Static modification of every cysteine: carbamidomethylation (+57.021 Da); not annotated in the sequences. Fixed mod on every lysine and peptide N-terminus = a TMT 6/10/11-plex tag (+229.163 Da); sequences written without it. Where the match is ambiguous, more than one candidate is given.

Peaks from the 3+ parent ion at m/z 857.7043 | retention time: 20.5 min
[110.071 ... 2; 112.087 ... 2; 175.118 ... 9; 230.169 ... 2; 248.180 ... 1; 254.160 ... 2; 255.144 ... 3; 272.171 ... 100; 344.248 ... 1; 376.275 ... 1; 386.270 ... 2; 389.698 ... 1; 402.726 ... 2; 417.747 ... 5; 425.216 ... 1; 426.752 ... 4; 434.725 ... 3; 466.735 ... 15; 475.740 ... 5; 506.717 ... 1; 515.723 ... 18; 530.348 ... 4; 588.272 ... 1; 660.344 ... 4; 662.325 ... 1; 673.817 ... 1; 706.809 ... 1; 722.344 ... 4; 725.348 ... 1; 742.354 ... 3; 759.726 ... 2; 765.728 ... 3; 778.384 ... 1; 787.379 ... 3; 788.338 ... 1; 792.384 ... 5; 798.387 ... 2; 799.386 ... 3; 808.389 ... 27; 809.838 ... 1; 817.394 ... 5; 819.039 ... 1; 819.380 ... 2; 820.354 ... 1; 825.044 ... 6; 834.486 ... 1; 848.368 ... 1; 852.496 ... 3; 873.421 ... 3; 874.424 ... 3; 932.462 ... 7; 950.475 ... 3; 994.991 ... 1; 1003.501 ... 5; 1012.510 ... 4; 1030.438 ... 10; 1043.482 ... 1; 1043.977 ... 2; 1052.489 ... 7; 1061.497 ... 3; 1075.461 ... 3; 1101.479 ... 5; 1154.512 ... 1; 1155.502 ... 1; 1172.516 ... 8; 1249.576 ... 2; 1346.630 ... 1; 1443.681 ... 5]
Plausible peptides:
1. RS[Phospho]RS[Phospho]AT[Phospho]PPPSYVTNSNDPR, 0.99
Error: -0.4 ppm
Bonds covered: 8 of 18
Protein's organism: Danio rerio
Observed mass: 2570.091 Da
Order not shown by the fragments: S2-S4, A5-T6, P9-N14, S15-D17
Peak identities:
m/z 112.09: imm(R-NH3)
m/z 175.12: y1
m/z 230.17: cleaved tag
m/z 254.16: y2-H2O
m/z 255.14: y2-NH3
m/z 272.17: y2
m/z 386.27: b1
m/z 389.70: b4-H3PO4^2
m/z 425.22: b5-H3PO4^2
m/z 515.72: b6-H3PO4^2
m/z 588.27: y5
m/z 673.82: y12^2
m/z 722.34: y13^2
m/z 778.38: b4-H3PO4
m/z 799.39: y15-H3PO4^2
m/z 825.04: p-H3PO4^3
m/z 848.37: y15^2
m/z 1030.44: b6-H3PO4
m/z 1101.48: b17-H3PO4^2
m/z 1249.58: y11
m/z 1346.63: y12
m/z 1443.68: y13

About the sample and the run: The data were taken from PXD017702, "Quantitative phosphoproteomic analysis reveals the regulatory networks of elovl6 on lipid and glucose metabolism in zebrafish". Sample species: Danio rerio. Protein cleavage by trypsin. These are HCD spectra acquired on Q Exactive Plus.